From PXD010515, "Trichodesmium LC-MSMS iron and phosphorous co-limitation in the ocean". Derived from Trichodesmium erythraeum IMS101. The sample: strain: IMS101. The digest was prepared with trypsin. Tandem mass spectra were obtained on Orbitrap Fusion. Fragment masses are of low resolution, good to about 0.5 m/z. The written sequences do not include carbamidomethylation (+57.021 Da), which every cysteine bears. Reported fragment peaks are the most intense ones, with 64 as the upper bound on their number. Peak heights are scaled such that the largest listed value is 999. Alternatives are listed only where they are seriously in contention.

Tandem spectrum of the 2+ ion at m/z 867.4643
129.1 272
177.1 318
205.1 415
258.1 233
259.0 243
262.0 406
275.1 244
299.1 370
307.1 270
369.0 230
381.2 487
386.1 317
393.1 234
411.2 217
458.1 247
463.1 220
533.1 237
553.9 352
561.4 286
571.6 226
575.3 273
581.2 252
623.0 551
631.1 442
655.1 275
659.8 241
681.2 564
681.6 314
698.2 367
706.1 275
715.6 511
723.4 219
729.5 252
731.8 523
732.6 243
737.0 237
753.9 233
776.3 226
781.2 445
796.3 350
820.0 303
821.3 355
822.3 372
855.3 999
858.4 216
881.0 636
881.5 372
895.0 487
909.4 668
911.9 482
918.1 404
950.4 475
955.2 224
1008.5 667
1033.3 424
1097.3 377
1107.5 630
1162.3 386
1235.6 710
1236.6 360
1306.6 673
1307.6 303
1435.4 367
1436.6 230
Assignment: KAVEAGAVVIDNSSAFR (0.99)
Mods: none | Elemental formula: C75H124N22O25 | Monoisotopic mass: 1732.9108 Da | Error: +1.9 ppm | Matched intensity: 26% | From protein: Aspartate-semialdehyde dehydrogenase (asd, Q118P3) | Organism: Trichodesmium erythraeum | Precursor neutral mass: 1732.914 Da | Residues the ladder does not order: K1-V3, G6-A7, N12-S14, A15-R17
Peak assignments:
  299.1 b3
  393.1 y3
  411.2 b4-NH3
  463.1 y4-NH3
  681.2 y6
  796.3 y7
  858.4 prec-H2O^2
  909.4 y8
  1008.5 y9
  1107.5 y10
  1235.6 y12
  1236.6 y12 13C
  1306.6 y13
  1307.6 y13 13C